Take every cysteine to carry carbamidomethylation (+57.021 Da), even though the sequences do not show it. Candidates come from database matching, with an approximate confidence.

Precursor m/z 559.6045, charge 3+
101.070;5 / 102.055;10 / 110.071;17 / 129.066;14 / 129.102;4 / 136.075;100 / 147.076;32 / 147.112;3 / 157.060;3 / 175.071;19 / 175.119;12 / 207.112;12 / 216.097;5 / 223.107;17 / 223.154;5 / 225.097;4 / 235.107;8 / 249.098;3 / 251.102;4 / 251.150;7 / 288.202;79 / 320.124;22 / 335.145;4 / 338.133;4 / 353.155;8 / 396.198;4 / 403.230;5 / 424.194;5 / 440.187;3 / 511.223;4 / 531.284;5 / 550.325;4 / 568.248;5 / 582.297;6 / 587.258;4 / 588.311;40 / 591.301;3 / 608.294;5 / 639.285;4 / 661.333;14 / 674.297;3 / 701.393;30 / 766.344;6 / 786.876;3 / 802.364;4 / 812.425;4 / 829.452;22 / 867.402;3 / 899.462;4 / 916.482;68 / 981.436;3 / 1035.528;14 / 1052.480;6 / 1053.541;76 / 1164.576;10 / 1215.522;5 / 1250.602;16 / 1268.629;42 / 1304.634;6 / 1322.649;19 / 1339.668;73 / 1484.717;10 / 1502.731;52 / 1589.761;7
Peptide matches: {"SSYASQHSQLGQDLR": "99%"}
Chemical formula: C69H109N23O26
Calculated mass: 1675.7914 Da
Bond coverage: 14 of 14
Precursor neutral mass: 1675.792 Da
Order not shown by the fragments: none
Assigned peaks: [(136.075, "immonium Y"), (288.202, "y2"), (1053.541, "y9"), (1339.668, "y12"), (916.482, "y8"), (1502.731, "y13"), (1268.629, "y11"), (588.311, "y5"), (147.076, "a2"), (701.393, "y6"), (829.452, "y7"), (320.124, "b3-H2O"), (175.071, "b2"), (1322.649, "y12-NH3"), (223.107, "SY-CO internal"), (110.071, "immonium H"), (1035.528, "y9-H2O"), (661.333, "y12-H2O++"), (207.112, "YA-CO internal"), (175.119, "y1"), (1164.576, "y10-NH3"), (1484.717, "y13-H2O"), (235.107, "YA internal"), (353.155, "SQH internal"), (1589.761, "y14"), (582.297, "y10-H2O++"), (531.284, "y4"), (424.194, "ASQH internal"), (101.070, "immonium Q"), (403.230, "y3"), (216.097, "SQ internal"), (338.133, "b3"), (812.425, "y7-NH3"), (335.145, "SQH-H2O internal"), (899.462, "y8-NH3"), (225.097, "HS internal"), (251.102, "SY internal"), (786.876, "y14-NH3++"), (591.301, "y10++"), (157.060, "b2-H2O"), (440.187, "SQHS internal")]

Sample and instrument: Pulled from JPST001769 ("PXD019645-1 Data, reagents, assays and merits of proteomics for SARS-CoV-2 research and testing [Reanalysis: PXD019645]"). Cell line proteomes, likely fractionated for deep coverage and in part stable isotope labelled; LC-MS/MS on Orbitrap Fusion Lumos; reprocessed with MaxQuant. Proteolysis: trypsin. Instrument used: Orbitrap Fusion Lumos.